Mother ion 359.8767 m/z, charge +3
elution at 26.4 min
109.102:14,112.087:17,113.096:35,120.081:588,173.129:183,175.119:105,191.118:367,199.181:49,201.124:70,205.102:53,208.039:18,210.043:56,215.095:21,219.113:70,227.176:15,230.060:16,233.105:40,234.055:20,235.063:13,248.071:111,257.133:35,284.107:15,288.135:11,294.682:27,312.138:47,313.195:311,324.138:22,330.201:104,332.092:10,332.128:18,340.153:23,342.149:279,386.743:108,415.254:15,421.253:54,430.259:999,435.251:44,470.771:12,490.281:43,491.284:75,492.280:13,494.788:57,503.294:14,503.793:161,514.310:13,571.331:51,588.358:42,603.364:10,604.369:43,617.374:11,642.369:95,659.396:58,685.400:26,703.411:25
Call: AFSLAGSLRR [very strong, 99%]
Molecular formula: C47H80N16O13
Calculated mass: 1076.6091 Da
Error: -0.7 ppm
Intensity explained: 67%
Protein match: Zinc finger protein 823 (ZNF823, P16415)
Position in protein: 424-433
Neutral mass: 1076.608 Da
Order taken from the database: G6-R9
What each peak is: 430.259 y8++, 120.081 Imm-F, 191.118 a2, 173.129 int SL-CO, 503.793 y9++, 386.743 y7++, 175.119 y1, 330.201 y6++, 642.369 y6-NH3, 219.113 b2, 201.124 int SL, 659.396 y6, 494.788 y9-H2O++, 421.253 y8-H2O++, 571.331 y5-NH3, 588.358 y5, 294.682 y5++, 112.087 Imm-R-NH3, 514.310 y4-NH3, 288.135 b3-H2O

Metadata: The material is from Homo sapiens. The proteins underwent trypsin digestion. Fragmentation mode: HCD.